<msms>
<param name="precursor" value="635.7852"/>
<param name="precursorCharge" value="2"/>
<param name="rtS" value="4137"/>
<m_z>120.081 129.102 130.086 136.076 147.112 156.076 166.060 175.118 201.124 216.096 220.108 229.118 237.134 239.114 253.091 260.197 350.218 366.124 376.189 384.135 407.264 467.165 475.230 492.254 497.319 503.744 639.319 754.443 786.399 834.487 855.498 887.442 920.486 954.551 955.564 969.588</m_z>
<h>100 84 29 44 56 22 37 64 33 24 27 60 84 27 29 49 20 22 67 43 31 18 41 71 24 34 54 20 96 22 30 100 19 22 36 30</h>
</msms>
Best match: MDHTFFPGYR, probability 0.99
Chemical formula: C59H79N15O15S
Monoisotopic mass: 1269.5601 Da
Precursor mass error: -3.3 ppm
Cleavages seen: 5 of 9
Source protein: Xanthine dehydrogenase/oxidase (Xdh, P22985)
Observed mass: 1269.556 Da
Order taken from the database: M1-H3, P7-Y9
Assignments: 120.081 is imm. F, 136.076 is imm. Y, 175.118 is y1, 239.114 is int(HT), 253.091 is int(DH), 366.124 is b3-H2O, 384.135 is b3, 467.165 is b4-H2O, 475.230 is y4-NH3, 492.254 is y4, 503.744 is y8-H2O++, 639.319 is y5, 786.399 is y6, 887.442 is y7

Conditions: Biological source: Rattus norvegicus. The peptides result from digestion with trypsin. The instrument used was Q Exactive.